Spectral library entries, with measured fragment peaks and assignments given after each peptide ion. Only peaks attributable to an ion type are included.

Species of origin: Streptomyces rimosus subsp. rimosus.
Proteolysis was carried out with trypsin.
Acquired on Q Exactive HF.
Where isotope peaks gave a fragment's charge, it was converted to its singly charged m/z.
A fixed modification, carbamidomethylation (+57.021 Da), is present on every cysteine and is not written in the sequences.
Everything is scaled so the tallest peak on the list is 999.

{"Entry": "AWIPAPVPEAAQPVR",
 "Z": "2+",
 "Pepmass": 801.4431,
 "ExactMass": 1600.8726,
 "ions": [[141.1026, 70, "int. PA-CO"], [159.0922, 20, "imm W"], [169.0975, 127, "int. PA"], [169.1340, 137, "int. PV-CO"], [175.1195, 82, "y1"], [197.1290, 103, "int. PV"], [199.1084, 20, "int. PE-CO"], [211.1444, 22, "int. IP"], [227.1030, 43, "int. PE"], [230.1300, 110, "a2"], [258.1247, 639, "b2"], [266.1502, 75, "int. PAP"], [365.2198, 86, "int. PAPV"], [641.3739, 65, "y6"], [770.4158, 27, "y7"], [867.4703, 999, "y8"], [966.5410, 29, "y9"], [1063.5924, 428, "y10"], [1134.6302, 81, "y11"], [1231.6829, 935, "y12"]]}
Match probability: 0.99

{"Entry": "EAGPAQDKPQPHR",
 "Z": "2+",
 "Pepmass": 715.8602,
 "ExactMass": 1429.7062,
 "ions": [[173.0932, 71, "a2"], [175.1192, 240, "y1"], [409.2294, 254, "y3"], [494.7521, 101, "y8-NH3++"], [587.3132, 91, "y10++"], [634.3433, 635, "y5"], [706.8532, 382, "parent-H2O++"], [762.4385, 197, "y6"], [877.4629, 206, "y7"], [1230.6394, 436, "y11"], [1430.7101, 999, "parent"]]}
Match probability: 0.99